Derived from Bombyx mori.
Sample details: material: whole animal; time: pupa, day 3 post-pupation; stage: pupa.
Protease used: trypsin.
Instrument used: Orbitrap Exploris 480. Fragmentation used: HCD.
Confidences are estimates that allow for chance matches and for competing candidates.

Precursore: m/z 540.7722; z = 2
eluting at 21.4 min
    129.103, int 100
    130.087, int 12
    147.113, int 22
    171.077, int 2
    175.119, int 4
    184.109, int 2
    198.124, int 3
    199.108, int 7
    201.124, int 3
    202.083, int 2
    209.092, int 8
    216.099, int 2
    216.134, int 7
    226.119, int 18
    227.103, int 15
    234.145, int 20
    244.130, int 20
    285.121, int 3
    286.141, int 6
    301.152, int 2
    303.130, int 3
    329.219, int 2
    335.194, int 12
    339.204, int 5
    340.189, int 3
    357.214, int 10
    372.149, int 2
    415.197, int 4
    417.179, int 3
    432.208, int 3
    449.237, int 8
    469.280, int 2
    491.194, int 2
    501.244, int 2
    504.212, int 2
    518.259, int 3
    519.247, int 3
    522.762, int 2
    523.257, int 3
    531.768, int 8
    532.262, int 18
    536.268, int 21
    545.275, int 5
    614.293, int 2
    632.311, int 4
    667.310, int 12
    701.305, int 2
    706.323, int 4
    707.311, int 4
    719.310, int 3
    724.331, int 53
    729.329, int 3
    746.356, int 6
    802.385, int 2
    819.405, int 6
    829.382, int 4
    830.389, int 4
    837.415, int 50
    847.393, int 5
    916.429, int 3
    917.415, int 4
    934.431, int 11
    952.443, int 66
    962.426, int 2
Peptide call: KDLGMSNTSK - almost certain
Modifications: none | Elemental formula: C43H77N13O17S | Backbone bonds with an ion: 9 of 9 | Residues the ladder does not order: none
Fragment annotation: 129.103 y(1)-H2O | 130.087 y(1)-NH3 | 147.113 y(1) | 202.083 SN internal | 216.099 NT internal | 216.134 a(2) | 226.119 b(2)-H2O | 227.103 b(2)-NH3 | 234.145 y(2) | 244.130 b(2) | 285.121 SNT-H2O internal | 286.141 DLG internal | 303.130 SNT internal | 329.219 a(3) | 335.194 y(3) | 339.204 b(3)-H2O | 340.189 b(3)-NH3 | 357.214 b(3) | 415.197 b(8)-H2O 2+ | 417.179 DLGM internal | 432.208 y(4)-NH3 | 449.237 y(4) | 518.259 y(5)-H2O | 519.247 y(5)-NH3 | 531.768 precursor-H2O 2+ | 532.262 precursor-NH3 2+ | 536.268 y(5) | 545.275 b(5) | 614.293 b(6)-H2O | 632.311 b(6) | 667.310 y(6) | 706.323 y(7)-H2O | 707.311 y(7)-NH3 | 724.331 y(7) | 729.329 b(7)-NH3 | 746.356 b(7) | 819.405 y(8)-H2O | 829.382 b(8)-H2O | 830.389 b(8)-H2O isotope | 837.415 y(8) | 847.393 b(8) | 916.429 b(9)-H2O | 934.431 b(9) | 952.443 y(9)